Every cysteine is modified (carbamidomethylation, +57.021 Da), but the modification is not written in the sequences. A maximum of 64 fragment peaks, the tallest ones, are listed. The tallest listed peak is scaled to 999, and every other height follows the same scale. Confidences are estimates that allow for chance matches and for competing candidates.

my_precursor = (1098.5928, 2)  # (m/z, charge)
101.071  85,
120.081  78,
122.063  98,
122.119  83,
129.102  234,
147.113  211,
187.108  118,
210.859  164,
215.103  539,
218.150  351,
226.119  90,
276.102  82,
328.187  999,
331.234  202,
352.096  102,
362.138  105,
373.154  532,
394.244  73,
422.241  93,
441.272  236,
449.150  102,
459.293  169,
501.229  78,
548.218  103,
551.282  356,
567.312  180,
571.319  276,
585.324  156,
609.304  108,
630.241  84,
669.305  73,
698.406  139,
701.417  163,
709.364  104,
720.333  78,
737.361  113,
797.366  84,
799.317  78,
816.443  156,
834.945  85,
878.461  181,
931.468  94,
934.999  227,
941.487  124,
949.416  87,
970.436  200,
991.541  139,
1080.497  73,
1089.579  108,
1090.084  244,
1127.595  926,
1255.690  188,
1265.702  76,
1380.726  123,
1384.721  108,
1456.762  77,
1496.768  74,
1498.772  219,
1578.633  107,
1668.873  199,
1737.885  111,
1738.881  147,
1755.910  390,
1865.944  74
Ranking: {"DVIISGLNEKPVDDLEQIAK": "99%"}
Modifications: none
Chemical formula: C96H162N24O34
Precursor mass error: +1.1 ppm
Share of listed intensity explained: 68%
Backbone bonds with an ion: 16 of 19
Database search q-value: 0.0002
Interpreted peaks:
* 101.071 = Imm-Q
* 129.102 = y1-H2O
* 147.113 = y1
* 187.108 = a2
* 215.103 = b2
* 218.150 = y2
* 328.187 = b3
* 331.234 = y3
* 441.272 = b4
* 459.293 = y4
* 567.312 = b6-H2O
* 585.324 = b6
* 669.305 = int PVDDLE
* 698.406 = b7
* 701.417 = y6
* 816.443 = y7
* 834.945 = y15²⁺
* 878.461 = y16²⁺
* 931.468 = y8
* 934.999 = y17²⁺
* 941.487 = b9
* 991.541 = y18²⁺
* 1089.579 = parent-H2O²⁺
* 1090.084 = parent-NH3²⁺
* 1127.595 = y10
* 1255.690 = y11
* 1265.702 = b12
* 1380.726 = b13
* 1384.721 = y12
* 1498.772 = y13
* 1668.873 = y15
* 1737.885 = b16
* 1738.881 = y16-NH3
* 1755.910 = y16
* 1865.944 = b17

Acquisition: Species: Actinia fragacea. Recorded for this sample: extract: SDT buffer protein extract, trypsin digest. The sample was digested using trypsin. Instrument: Q Exactive HF; fragmentation: HCD.